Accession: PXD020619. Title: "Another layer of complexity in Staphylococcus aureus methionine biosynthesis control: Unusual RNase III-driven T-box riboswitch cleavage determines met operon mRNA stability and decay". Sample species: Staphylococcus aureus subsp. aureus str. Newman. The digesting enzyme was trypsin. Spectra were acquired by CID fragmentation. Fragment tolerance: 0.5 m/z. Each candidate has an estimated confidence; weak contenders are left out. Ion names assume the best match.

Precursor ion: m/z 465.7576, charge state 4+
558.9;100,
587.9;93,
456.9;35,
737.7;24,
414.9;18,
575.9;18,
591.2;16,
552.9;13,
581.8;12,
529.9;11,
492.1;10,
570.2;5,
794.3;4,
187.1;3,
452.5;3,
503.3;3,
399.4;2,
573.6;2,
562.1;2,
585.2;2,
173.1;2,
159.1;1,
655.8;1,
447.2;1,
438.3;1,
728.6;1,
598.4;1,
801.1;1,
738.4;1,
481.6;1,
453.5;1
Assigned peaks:
m/z 187.1: b2
m/z 399.4: y10+++
m/z 492.1: y12+++
m/z 529.9: y9++ or y13+++
m/z 552.9: y14-H2O+++
m/z 558.9: y14+++
m/z 581.8: y15-H2O+++
m/z 587.9: y15+++
m/z 737.7: y12++
m/z 794.3: y13++
Candidate: VSSIYDHLVKEESLIK, probability 0.99
Modifications: none | Calculated monoisotopic mass: 1859.0040 Da | Intensity explained: 70% | Bond coverage: 5 of 15 | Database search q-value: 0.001 | Taxon: Staphylococcus aureus | Neutral mass: 1859.001 Da